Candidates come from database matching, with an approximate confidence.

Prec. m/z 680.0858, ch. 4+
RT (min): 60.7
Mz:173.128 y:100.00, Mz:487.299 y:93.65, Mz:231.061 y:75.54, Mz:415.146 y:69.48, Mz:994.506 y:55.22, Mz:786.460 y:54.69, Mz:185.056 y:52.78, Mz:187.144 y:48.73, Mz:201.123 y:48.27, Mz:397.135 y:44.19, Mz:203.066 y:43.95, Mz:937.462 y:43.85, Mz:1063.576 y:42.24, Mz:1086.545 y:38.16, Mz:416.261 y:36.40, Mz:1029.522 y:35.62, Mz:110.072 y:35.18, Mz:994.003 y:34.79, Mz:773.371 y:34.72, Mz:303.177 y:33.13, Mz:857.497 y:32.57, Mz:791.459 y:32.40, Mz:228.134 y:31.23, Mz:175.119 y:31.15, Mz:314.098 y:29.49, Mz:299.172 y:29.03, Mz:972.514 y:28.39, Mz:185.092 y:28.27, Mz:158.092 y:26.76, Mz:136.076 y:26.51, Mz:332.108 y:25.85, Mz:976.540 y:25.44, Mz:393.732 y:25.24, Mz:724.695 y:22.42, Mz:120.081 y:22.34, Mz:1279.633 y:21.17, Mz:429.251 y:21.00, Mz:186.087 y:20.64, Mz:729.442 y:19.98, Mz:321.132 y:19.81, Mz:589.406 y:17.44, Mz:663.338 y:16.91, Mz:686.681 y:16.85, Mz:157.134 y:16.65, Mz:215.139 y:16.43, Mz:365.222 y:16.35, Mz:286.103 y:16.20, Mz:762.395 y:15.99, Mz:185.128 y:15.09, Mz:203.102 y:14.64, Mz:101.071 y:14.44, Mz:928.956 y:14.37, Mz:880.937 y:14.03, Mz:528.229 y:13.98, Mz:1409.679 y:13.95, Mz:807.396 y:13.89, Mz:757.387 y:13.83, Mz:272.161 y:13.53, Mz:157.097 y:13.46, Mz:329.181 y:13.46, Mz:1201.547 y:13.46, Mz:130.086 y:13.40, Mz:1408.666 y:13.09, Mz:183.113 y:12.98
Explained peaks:
729.442 → y6
786.460 → y7 +G
857.497 → y8 +A
429.251 → y8²⁺
1279.633 → y12
1408.666 → y13 +E
773.371 → y14²⁺ +H
937.462 → y17²⁺ +NTL
994.003 → y18²⁺ +L
1029.522 → y19²⁺ +A
686.681 → y19³⁺
1086.545 → y20²⁺ +N
724.695 → y20³⁺
762.395 → y21³⁺ +L
231.061 → b2 +DD
332.108 → b3 +T
928.956 → y17-NH3²⁺
314.098 → b3-H2O
415.146 → b4-H2O
528.229 → b5-H2O
203.066 → a2
110.072 → immonium H
136.076 → immonium Y
994.506 → y18²⁺+i
1409.679 → y13+i
Plausible peptides:
- DDTTLNALNTLHESGYDAGKALQ[+0.9840]RL | fairly high
Molecular formula: C115H185N33O43
Monoisotopic mass: 2716.3304 Da
Mass error: -6.0 ppm
Species: Homo sapiens
Measured neutral mass: 2716.314 Da
Order not fixed by the main ion series: N9-L11, S14-D17, K20-L25

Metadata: Sample: Homo sapiens. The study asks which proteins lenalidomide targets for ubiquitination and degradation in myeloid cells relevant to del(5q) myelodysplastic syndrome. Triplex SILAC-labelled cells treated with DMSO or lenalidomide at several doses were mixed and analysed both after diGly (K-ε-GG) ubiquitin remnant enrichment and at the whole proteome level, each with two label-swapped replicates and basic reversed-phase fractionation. Conditions of this sample: extract: diGly (K-epsilon-GG) ubiquitin remnant enrichment; method: triplex SILAC (light/medium/heavy), basic reversed-phase fractionation, Q Exactive; silac mix: light DMSO, medium lenalidomide 1 uM, heavy lenalidomide 10 uM; fraction: 4. Fragmented using HCD.